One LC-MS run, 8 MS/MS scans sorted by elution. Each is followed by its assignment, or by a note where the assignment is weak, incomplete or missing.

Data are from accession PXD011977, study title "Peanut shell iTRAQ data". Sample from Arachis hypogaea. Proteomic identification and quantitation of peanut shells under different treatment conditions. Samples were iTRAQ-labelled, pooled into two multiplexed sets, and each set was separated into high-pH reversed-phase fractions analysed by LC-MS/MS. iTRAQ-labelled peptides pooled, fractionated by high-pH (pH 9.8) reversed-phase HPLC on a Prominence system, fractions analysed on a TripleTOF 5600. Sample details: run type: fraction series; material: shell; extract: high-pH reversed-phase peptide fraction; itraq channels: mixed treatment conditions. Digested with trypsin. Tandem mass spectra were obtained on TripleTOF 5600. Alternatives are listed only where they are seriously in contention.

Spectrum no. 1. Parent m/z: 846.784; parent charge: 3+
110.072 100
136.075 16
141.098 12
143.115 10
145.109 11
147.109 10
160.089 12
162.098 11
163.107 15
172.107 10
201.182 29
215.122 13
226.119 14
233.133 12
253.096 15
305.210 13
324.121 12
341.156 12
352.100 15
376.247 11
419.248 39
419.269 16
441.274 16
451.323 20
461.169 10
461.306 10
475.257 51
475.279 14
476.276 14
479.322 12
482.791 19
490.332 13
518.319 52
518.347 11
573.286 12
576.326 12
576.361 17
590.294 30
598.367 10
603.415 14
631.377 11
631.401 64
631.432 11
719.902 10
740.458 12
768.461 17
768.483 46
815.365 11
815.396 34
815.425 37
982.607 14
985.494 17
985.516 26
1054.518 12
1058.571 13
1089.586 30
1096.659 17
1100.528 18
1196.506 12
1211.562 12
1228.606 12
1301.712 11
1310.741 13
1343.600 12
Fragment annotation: {"imm. H": 110.072, "int(PQ)": 226.119, "whole tag": 305.210, "b1+": 419.248, "b5++": 441.274, "y5+": 475.257, "b6-H2O++": 482.791, "a2+": 490.332, "b2+": 518.319, "y6+": 590.294, "b8++": 598.367, "a3+": 603.415, "b3+": 631.401, "b10++": 719.902, "b4+": 768.461, "y8+": 815.396, "b6+": 982.607, "y10+": 985.516, "b7+": 1096.659, "b9+": 1310.741}
Candidate: [iTRAQ8plex]-NVLHLTNVDQNGLPQN[Deamidated]GSVGR as its M+1 isotope
Reliability: probable
Could also be: none found
Calculated monoisotopic mass: 2536.3301 Da
Bond coverage: 14 of 20
Precursor neutral mass: 2537.330 Da (M+1 peak)

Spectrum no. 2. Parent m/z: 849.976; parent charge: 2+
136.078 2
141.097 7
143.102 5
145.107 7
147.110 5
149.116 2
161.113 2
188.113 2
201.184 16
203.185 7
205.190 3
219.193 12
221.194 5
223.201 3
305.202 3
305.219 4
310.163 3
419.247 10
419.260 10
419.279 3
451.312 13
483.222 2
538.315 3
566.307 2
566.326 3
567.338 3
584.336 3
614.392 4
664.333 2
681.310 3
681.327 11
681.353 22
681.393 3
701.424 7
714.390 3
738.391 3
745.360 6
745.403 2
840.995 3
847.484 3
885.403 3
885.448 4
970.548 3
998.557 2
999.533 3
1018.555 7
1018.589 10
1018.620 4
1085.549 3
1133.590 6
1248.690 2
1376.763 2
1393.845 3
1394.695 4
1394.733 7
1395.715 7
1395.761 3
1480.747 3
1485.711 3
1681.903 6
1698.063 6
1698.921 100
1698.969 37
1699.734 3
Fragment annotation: {"imm. Y": 136.078, "b1+": 419.260, "y1+": 451.312, "b2+": 566.326, "y2+": 614.392, "b3-NH3+": 664.333, "b3+": 681.353, "y3+": 701.424, "b5+": 885.448, "y6+": 1018.589, "b7+": 1085.549}
Candidate: [iTRAQ8plex]-NFN[Deamidated]GFISYK[iTRAQ8plex]
Reliability: secure
Could also be: none found
Calculated monoisotopic mass: 1697.9238 Da
Bond coverage: 7 of 8
Precursor neutral mass: 1697.937 Da

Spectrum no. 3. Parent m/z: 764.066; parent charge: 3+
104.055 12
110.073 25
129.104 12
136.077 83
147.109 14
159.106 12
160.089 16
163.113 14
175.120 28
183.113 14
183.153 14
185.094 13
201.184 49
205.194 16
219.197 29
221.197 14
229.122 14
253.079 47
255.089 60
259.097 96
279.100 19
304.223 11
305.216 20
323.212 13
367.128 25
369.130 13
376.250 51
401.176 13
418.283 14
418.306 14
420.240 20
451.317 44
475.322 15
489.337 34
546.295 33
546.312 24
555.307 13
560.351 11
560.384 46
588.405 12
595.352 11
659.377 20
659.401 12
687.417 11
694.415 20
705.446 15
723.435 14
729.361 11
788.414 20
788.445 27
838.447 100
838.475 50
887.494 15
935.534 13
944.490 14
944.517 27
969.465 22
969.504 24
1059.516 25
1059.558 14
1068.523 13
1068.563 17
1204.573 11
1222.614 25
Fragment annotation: {"imm. M": 104.055, "imm. Y": 136.077, "y1+": 175.120, "b1+": 376.250, "b2+": 489.337, "y6+": 546.295, "y7+": 659.377, "b4+": 723.435, "y8+": 788.414, "b5+": 838.447, "y9+": 887.494, "y10+": 944.517, "b6+": 969.504, "y11+": 1059.558, "b7+": 1068.563, "y12-H2O+": 1204.573, "y12+": 1222.614}
Candidate: [iTRAQ8plex]-ALAYDMVYN[Deamidated]GVEIGGGSLR
Reliability: secure
Could also be: none found
Calculated monoisotopic mass: 2289.1618 Da
Bond coverage: 13 of 18
Precursor neutral mass: 2289.176 Da

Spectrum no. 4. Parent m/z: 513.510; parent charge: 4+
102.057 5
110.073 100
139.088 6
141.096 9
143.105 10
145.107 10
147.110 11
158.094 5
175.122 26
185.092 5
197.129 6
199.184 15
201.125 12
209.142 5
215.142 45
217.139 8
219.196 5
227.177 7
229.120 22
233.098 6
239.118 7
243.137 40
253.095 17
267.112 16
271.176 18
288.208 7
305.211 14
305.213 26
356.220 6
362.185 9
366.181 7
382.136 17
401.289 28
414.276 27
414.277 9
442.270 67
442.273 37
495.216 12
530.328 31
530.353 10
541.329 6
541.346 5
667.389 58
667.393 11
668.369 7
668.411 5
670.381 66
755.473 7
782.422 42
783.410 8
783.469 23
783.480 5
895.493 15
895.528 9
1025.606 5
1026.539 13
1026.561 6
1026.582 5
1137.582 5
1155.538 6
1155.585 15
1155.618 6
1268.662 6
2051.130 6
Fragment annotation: {"imm. H": 110.073, "y1-NH3+": 158.094, "y1+": 175.122, "b3-H2O+": 239.118, "y10+++": 362.185, "b12+": 1155.585, "b13+": 1268.662}
Candidate: GAQPESQGVITSIHADGEVR
Reliability: outside chance
Could also be: [iTRAQ8plex]-HILDEIETGGSAAM[Oxidation]MR (outside chance)
The fragments do not clearly separate these candidates.
Precursor neutral mass: 2050.011 Da

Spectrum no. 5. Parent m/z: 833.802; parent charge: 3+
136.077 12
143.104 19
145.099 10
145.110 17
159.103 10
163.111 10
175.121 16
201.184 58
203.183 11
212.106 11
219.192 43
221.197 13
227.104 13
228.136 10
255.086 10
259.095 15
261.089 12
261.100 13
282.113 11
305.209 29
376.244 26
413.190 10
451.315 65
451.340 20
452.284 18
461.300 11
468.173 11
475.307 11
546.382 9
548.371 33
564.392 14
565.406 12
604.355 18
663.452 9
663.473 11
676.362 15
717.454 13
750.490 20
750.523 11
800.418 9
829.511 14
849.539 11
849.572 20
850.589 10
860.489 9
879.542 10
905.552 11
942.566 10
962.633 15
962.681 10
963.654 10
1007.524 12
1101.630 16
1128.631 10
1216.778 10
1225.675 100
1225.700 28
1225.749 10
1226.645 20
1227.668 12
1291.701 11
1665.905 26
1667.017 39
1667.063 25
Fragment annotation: {"y1+": 175.121, "b2+": 212.106, "b3-NH3+": 282.113, "b5-NH3+": 468.173, "y13++": 942.566, "y9+": 1128.631, "y10+": 1225.675}
Candidate: NPSADMLLK[iTRAQ8plex]PEELNLELIR
Reliability: favoured
Could also be: none found
Precursor neutral mass: 2498.384 Da

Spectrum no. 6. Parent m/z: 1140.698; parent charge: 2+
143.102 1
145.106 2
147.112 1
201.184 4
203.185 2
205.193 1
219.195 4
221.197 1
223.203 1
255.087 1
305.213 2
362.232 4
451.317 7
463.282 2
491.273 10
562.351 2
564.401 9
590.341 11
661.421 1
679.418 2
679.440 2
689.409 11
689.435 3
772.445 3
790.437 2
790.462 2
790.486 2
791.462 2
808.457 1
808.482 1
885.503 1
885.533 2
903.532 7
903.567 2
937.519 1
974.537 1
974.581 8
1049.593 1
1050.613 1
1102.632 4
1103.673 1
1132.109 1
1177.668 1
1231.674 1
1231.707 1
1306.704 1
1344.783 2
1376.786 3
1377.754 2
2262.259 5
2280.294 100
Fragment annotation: {"y1+": 451.317, "y2+": 564.401, "y4+": 790.486, "y13-NH3++": 885.533, "y5+": 903.567, "b7+": 1049.593, "b10+": 1376.786}
Candidate: [iTRAQ8plex]-STTVRSLVDLLPEIK[iTRAQ8plex] as its M+1 isotope
Reliability: uncertain
Could also be: [iTRAQ8plex]-GEESSK[iTRAQ8plex]GK[iTRAQ8plex]LK[iTRAQ8plex] as its M+1 isotope (outside chance)
The fragments do not clearly separate these candidates.
Precursor neutral mass: 2279.381 Da (M+1 peak)

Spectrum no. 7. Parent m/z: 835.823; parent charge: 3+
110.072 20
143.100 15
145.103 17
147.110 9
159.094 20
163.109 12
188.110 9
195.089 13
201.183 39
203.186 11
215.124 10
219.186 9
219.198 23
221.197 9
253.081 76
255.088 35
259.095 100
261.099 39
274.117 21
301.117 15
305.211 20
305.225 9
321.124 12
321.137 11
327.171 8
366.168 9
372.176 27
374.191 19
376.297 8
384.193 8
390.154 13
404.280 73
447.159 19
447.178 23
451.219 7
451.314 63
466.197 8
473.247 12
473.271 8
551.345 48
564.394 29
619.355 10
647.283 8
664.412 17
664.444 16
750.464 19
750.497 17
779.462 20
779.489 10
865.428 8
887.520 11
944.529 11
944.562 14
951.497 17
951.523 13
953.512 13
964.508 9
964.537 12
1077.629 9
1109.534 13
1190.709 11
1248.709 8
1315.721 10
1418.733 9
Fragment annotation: {"imm. H": 110.072, "imm. W": 159.094, "whole tag": 305.211, "b1+": 404.280, "y1+": 451.314, "b2+": 551.345, "y2+": 564.394, "b3+": 664.444, "b4+": 779.462, "y5+": 944.562, "b6+": 964.537, "b7+": 1077.629, "b8+": 1190.709, "y9+": 1315.721}
Candidate: [iTRAQ8plex]-VFIN[Deamidated]GQLIGNTVGHWIK[iTRAQ8plex]
Reliability: secure
Could also be: none found
Calculated monoisotopic mass: 2504.4365 Da
Bond coverage: 10 of 16
Precursor neutral mass: 2504.447 Da

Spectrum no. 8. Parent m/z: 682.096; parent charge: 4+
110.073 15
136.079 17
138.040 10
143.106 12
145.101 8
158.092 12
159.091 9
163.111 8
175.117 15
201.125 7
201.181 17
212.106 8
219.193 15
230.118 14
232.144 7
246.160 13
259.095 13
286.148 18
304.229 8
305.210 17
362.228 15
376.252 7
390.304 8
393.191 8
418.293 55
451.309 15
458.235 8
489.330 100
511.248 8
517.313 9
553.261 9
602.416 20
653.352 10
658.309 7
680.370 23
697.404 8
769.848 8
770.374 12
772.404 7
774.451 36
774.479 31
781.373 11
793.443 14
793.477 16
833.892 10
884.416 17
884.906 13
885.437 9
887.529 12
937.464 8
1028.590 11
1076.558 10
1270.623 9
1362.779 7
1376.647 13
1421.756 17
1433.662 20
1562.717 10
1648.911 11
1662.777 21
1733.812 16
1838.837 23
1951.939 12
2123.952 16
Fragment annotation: {"y1-NH3+": 158.092, "y1+": 175.117, "b2+": 212.106, "y2+": 246.160, "y6-NH3+": 653.352, "b17-NH3+": 1838.837}
Candidate: NPPVYITENGVAQSRNDSIPIDVAR
Reliability: uncertain
Could also be: [iTRAQ8plex]-ASM[Oxidation]GNIMRK[iTRAQ8plex]NSC[Carbamidomethyl]GGDEFAR (outside chance)
The fragments do not clearly separate these candidates.
Precursor neutral mass: 2724.355 Da